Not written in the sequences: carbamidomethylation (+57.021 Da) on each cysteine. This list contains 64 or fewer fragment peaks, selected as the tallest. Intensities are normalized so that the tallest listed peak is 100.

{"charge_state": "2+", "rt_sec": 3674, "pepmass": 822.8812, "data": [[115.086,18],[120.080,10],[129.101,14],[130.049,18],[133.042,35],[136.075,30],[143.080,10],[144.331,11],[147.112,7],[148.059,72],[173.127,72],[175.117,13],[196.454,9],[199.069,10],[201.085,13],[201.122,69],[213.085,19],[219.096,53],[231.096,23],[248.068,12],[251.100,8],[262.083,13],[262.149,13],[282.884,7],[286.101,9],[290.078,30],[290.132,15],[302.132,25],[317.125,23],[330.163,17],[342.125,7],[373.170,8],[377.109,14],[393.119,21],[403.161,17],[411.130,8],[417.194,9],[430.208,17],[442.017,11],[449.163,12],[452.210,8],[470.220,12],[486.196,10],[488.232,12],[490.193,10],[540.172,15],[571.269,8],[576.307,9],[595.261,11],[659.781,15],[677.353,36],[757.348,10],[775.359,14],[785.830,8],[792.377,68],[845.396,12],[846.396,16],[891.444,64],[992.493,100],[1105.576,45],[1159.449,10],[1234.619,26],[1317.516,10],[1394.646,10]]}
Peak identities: 175.117 is y1+ +R, 262.149 is y2+ +S, 576.307 is y5+ +NTV, 677.353 is y6+ +T, 792.377 is y7+ +D, 891.444 is y8+ +V, 992.493 is y9+ +T, 1105.576 is y10+ +L, 1234.619 is y11+ +E, 1394.646 is y12+ +C, 251.100 is b2+ +YS, 411.130 is b3+ +C, 540.172 is b4+ +E, 488.232 is y9-NH3++, 393.119 is b3-H2O+, 377.109 is SCE internal, 403.161 is CEL internal, 417.194 is TVDT internal, 490.193 is SCEL internal, 133.042 is imm C(cam), 136.075 is imm Y
Peptide matches:
1. YSCELTVDTNTVSR 0.99
Calculated monoisotopic mass: 1643.7461 Da
Intensity explained: 42%
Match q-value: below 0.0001
Neutral mass: 1643.748 Da
Residues whose order the peaks leave open: Y1-S2, N10-V12

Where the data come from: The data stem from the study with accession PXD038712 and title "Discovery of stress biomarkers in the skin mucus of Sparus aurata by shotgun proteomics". The biological material was derived from Sparus aurata. Sample conditions: material: skin mucus; treatment: repeated net-handling. The proteins had been digested by trypsin. The experiment used Q Exactive as its mass spectrometer.